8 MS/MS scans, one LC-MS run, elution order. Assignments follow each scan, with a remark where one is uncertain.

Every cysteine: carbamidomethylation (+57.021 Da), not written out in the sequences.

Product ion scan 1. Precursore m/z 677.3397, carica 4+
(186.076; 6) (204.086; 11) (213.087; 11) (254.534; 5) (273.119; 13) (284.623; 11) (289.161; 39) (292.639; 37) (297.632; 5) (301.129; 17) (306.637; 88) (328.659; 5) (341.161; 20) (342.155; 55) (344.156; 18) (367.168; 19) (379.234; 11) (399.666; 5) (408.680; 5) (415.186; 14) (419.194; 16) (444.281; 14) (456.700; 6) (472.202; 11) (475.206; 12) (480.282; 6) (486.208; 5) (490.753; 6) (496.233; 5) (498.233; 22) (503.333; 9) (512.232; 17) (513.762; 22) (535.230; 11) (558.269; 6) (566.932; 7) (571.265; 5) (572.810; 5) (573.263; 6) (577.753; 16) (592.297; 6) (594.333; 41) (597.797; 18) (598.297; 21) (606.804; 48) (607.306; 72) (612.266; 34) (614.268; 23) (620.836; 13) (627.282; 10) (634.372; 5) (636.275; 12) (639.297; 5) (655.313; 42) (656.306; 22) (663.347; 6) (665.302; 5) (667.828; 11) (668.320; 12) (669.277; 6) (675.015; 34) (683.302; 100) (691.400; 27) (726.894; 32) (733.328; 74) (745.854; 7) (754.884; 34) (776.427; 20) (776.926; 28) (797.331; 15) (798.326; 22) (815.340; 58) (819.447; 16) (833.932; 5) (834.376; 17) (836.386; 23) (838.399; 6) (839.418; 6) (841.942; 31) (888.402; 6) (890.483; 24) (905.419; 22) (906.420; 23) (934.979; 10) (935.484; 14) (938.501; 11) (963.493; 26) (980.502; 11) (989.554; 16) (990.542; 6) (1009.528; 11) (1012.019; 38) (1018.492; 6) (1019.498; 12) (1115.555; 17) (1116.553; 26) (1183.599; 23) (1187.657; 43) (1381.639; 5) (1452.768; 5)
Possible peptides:
- RCGTHAPGWMVGAHPTVAQGMVTRK with an M+1 precursor - highly likely, 90%
Modifications: only the fixed ones
Precursor neutral mass: 2705.330 Da (M+1 peak)
Marked peaks: 683.30 b6; 306.64 b5++; 342.16 b6++; 1187.66 y11; 655.31 a6; 594.33 y11++; 1012.02 y19++; 675.02 y19+++; 612.27 b5; 726.89 y14++; 841.94 y16++; 776.93 y15++ M+1; 691.40 y6; 963.49 y18++; 890.48 y8; 776.43 y15++; 341.16 PGW internal; 512.23 b9++; 577.75 b10++; 819.45 y7; 419.19 b8++; 989.55 y9; 935.48 y17++ M+1; 475.21 b4; 472.20 PGWM internal; 934.98 y17++; 627.28 b11++; 503.33 y4; 665.30 b6-H2O; 297.63 b5-H2O++; 1381.64 b13; 1452.77 y14; 571.27 PGWMV internal; 634.37 y5

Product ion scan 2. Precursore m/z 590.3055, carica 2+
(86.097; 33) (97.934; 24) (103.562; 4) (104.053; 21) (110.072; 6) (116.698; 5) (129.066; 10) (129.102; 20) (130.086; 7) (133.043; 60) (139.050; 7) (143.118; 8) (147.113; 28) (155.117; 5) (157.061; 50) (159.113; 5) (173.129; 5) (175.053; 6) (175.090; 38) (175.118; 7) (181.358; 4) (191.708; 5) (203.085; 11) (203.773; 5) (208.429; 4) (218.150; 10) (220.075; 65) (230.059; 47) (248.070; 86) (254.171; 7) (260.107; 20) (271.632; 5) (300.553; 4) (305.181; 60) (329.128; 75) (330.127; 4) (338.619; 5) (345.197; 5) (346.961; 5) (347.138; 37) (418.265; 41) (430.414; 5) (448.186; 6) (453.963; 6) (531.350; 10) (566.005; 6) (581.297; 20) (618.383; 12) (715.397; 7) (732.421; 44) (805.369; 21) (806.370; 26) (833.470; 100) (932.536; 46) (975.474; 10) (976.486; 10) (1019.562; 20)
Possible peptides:
- CSVTNSIISAK - almost certain, 99%
Modifications: only the fixed ones
Source protein: 40S ribosomal protein S21 (NEMVEDRAFT_v1g109201, A7S8Q0)
Precursor neutral mass: 1178.596 Da
Marked peaks: 833.47 y8; 248.07 b2; 329.13 b3-H2O; 220.08 a2; 305.18 y3; 133.04 a1; 230.06 b2-H2O; 932.54 y9; 732.42 y7; 418.27 y4; 347.14 b3; 86.10 imm L/I; 147.11 y1; 129.10 y1-H2O; 581.30 prec-H2O++; 1019.56 y10; 618.38 y6; 218.15 y2; 531.35 y5; 130.09 y1-NH3; 715.40 y7-NH3; 448.19 b4

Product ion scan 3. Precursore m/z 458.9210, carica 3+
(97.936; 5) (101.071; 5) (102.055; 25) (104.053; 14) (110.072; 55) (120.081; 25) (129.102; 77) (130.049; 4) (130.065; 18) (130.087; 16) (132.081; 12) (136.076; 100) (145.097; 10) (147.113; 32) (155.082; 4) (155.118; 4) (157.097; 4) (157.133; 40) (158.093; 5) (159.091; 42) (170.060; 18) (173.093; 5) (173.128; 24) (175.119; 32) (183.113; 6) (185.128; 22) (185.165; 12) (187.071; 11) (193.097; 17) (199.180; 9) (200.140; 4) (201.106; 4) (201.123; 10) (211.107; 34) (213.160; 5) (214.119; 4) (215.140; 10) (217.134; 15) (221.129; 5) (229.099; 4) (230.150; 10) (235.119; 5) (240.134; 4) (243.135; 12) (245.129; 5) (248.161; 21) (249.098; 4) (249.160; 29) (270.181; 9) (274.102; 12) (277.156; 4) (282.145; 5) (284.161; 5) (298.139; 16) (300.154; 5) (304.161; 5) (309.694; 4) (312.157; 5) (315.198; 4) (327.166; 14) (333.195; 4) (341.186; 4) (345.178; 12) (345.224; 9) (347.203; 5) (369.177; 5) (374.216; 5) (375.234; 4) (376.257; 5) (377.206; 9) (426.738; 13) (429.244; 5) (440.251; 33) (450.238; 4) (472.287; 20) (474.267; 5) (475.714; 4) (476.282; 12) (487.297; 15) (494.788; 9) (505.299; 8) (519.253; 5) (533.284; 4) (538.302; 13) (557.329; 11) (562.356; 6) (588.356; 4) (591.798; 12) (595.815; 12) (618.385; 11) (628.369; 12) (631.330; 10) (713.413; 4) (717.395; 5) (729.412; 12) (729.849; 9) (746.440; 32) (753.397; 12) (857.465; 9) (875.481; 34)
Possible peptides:
- IADSIEGALETKK - almost certain, 98%
Modifications: none
Source protein: FACT complex subunit (NEMVEDRAFT_v1g247576, A7SV15)
Precursor neutral mass: 1373.741 Da
Marked peaks: 129.10 y1-H2O; 157.13 a2; 875.48 y8; 746.44 y7; 147.11 y1; 102.06 imm E; 185.13 b2; 130.09 y1-NH3; 538.30 y10++; 729.41 y7-NH3; 274.10 ADS internal; 595.82 y11++; 618.39 y5; 631.33 y12++; 857.47 y8-H2O; 494.79 y9++; 505.30 y4; 282.15 b3-H2O; 369.18 b4-H2O; 376.26 y3; 300.15 b3; 429.24 y8-H2O++; 309.69 y5++

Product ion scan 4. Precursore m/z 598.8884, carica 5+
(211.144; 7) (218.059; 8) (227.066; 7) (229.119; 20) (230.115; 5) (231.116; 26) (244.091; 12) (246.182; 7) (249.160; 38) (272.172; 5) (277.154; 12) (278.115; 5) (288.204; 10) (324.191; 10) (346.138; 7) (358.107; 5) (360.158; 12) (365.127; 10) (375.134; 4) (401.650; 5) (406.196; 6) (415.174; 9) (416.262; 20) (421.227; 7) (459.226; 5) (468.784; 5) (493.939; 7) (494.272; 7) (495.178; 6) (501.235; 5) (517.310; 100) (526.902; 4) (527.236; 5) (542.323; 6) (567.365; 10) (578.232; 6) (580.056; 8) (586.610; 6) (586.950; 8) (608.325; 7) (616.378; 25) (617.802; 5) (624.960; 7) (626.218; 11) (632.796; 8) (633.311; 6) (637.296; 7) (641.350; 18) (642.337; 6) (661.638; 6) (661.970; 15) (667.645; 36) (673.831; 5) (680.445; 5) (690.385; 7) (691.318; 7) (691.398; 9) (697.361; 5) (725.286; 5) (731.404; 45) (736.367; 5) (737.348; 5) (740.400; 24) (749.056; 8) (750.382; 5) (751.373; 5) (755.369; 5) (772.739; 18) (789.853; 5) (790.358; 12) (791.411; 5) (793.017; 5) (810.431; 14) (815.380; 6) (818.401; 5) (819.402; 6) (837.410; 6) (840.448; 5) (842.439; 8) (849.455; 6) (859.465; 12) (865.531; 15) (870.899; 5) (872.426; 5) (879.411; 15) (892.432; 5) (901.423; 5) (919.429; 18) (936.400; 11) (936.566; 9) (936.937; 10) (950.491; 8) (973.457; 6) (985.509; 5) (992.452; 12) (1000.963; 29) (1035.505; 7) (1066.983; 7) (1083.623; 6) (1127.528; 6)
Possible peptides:
- CGFQDGHLLVHVHEQWGMQDVTQLR - almost certain, 99%
Modifications: only the fixed ones
Source protein: Uncharacterized protein (NEMVEDRAFT_v1g246312, A7SN52)
Precursor neutral mass: 2989.406 Da
Marked peaks: 517.31 y4; 731.40 y6; 667.65 b17+++; 1000.96 b17++; 616.38 y5; 416.26 y3; 879.41 b15++; 992.45 b17-NH3++; 859.47 y7; 365.13 b3; 288.20 y2; 632.80 b11++; 842.44 y7-NH3; 218.06 b2; 421.23 y7-H2O++; 815.38 b14++; 586.61 b15+++; 1127.53 b10; 870.90 b15-NH3++; 401.65 b7++; 737.35 y12-NH3++; 375.13 MQD internal

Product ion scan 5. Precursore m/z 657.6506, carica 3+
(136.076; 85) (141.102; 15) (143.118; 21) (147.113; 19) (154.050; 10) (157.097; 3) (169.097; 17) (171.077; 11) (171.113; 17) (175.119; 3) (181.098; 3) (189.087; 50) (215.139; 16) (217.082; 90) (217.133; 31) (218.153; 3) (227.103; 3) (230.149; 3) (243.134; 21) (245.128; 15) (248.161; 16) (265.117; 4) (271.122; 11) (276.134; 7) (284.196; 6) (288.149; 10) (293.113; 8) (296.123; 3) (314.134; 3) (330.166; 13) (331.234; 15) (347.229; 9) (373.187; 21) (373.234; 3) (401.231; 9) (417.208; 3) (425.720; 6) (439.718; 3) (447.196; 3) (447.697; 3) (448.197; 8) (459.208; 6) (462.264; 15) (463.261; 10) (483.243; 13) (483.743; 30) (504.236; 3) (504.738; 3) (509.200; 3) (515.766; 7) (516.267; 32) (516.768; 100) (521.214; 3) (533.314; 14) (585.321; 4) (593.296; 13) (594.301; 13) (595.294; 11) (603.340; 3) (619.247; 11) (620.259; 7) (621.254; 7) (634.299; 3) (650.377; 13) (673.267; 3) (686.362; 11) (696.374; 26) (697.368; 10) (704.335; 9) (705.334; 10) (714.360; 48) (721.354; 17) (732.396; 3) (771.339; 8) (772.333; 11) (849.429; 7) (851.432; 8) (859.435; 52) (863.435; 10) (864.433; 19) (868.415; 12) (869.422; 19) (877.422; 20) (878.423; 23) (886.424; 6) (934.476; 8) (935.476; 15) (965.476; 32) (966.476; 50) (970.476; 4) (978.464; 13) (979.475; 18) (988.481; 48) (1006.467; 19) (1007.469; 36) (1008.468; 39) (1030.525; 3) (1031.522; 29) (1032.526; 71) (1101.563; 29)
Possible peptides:
- MRLPSEYEPFQMDVTK - almost certain, 99%
Modifications: none
Source protein: Angiotensin-converting enzyme (NEMVEDRAFT_v1g240958, A7RVF2)
Precursor neutral mass: 1969.930 Da
Marked peaks: 136.08 imm Y; 714.36 b6; 965.48 y8; 373.19 PFQ internal; 877.42 b7; 1006.47 b8; 147.11 y1; 721.35 y6; 248.16 y2; 483.24 y8++; 593.30 y5; 686.36 a6; 271.12 b2-NH3; 288.15 b2; 347.23 y3; 401.23 b3; 704.34 y6-NH3; 849.43 a7; 585.32 b5; 373.23 a3; 230.15 y2-H2O; 314.13 PSE internal; 296.12 PSE-H2O internal

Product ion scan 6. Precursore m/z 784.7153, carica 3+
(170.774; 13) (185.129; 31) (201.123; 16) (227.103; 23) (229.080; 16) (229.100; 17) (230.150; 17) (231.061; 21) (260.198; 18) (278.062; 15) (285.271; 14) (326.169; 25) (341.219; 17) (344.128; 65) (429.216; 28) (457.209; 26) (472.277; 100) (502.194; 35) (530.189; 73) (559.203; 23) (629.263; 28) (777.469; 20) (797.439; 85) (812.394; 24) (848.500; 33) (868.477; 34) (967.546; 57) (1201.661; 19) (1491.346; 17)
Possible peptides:
- [Acetyl]-ADDWVVDDDAAAVVAPEVPDIK - highly likely, 90%
Modifications: acetylation on the N-terminus
Source protein: Small ribosomal subunit protein uS7 domain-containing protein (NEMVEDRAFT_v1g160743, A7RMZ3)
Precursor neutral mass: 2351.124 Da
Marked peaks: 472.28 y4; 797.44 y7; 530.19 b4; 967.55 y9; 502.19 a4; 868.48 y8; 629.26 b5; 326.17 PEV internal; 227.10 PE internal; 231.06 DD internal; 260.20 y2; 341.22 AAVV internal; 229.08 b2

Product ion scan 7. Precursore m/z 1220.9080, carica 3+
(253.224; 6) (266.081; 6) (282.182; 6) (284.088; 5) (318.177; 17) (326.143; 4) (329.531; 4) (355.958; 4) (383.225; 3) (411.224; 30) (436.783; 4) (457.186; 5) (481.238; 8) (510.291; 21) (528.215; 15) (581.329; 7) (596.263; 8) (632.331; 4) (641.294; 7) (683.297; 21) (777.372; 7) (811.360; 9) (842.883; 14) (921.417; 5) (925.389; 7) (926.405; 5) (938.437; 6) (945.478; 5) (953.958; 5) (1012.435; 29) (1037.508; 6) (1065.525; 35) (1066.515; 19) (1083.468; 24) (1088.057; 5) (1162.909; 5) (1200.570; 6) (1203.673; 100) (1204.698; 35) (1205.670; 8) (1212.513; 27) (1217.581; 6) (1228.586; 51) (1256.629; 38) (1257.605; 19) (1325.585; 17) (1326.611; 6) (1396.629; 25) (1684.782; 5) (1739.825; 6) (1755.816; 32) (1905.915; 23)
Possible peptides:
- LPWEDPDLVYPNNMAPALEVAIEASNGASDYGNK - highly likely, 90%
Modifications: none
Source protein: Phosphoribosylformylglycinamidine synthase (NEMVEDRAFT_v1g79992, A7RFF5)
Precursor neutral mass: 3659.702 Da
Marked peaks: 1228.59 b10; 1065.53 b9; 1755.82 b15; 411.22 PALE internal; 1012.44 y10; 1212.51 y12; 1396.63 y14; 1083.47 y11; 1905.92 y19; 683.30 y6; 510.29 PALEV internal; 1325.59 y13; 318.18 y3; 811.36 y8; 596.26 y5; 481.24 y4; 641.29 b5; 581.33 PALEVA internal; 925.39 y9; 282.18 PAL internal; 1684.78 b14; 457.19 PNNM internal; 326.14 PNN internal

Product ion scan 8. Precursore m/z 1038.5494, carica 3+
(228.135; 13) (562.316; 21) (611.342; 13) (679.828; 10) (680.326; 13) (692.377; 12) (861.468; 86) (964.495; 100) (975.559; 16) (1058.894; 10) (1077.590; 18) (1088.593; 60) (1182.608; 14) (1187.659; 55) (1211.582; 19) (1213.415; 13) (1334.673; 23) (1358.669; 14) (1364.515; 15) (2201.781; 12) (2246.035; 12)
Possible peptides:
- VLLCGPPNMTQFLLDNLVNLGLESSQIK - about even, 60%
Precursor neutral mass: 3112.626 Da
Marked peaks: 861.47 y8; 1088.59 y10; 1187.66 y11; 562.32 y5; 1211.58 b11; 1358.67 b12; 228.14 NL internal

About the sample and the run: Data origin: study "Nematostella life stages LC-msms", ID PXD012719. Sample origin: Nematostella vectensis. Proteolysis was carried out with trypsin. The fragmentation method was HCD, and the measurements were made on Q Exactive.